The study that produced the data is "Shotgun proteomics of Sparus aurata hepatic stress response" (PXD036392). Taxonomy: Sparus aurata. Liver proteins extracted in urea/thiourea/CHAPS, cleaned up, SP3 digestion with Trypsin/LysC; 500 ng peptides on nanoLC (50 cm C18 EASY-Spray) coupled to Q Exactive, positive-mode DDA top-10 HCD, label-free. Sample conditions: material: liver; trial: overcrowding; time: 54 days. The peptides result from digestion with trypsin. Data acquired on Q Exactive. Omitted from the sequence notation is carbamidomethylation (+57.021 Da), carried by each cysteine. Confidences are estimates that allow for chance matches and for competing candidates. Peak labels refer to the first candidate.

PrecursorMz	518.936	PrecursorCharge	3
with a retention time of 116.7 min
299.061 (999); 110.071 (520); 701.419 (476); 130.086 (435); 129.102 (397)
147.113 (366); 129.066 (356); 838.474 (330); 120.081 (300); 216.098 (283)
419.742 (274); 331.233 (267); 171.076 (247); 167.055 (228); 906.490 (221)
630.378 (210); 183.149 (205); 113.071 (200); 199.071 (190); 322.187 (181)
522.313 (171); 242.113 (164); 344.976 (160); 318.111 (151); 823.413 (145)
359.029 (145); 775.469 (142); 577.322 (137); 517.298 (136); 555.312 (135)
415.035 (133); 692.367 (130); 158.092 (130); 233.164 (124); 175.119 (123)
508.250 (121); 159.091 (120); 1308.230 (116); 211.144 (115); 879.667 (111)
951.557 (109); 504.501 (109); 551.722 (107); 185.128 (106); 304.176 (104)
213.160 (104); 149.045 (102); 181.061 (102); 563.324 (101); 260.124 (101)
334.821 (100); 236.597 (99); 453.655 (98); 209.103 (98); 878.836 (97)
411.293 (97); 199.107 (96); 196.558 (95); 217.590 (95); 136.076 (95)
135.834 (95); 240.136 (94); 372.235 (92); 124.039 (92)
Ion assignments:
imm. H 110.071
y1-H2O 129.102
y1-NH3 130.086
y1 147.113
b2-NH3 199.071
b2 216.098
ADM internal 318.111
ALH internal 322.187
y3 331.233
y8 2+ 419.742
y5 517.298
y11 2+ 577.322
y6 630.378
y7 701.419
y8 838.474
y9 951.557
Peptide: TNADMALHALADALK
Confidence: 0.99
Also possible: -
Formula: C66H111N19O22S; Share of listed intensity explained: 38%; Bonds covered: 9 of 14; Protein: Alanine--glyoxylate aminotransferase (AGXT, A0A671UVS9)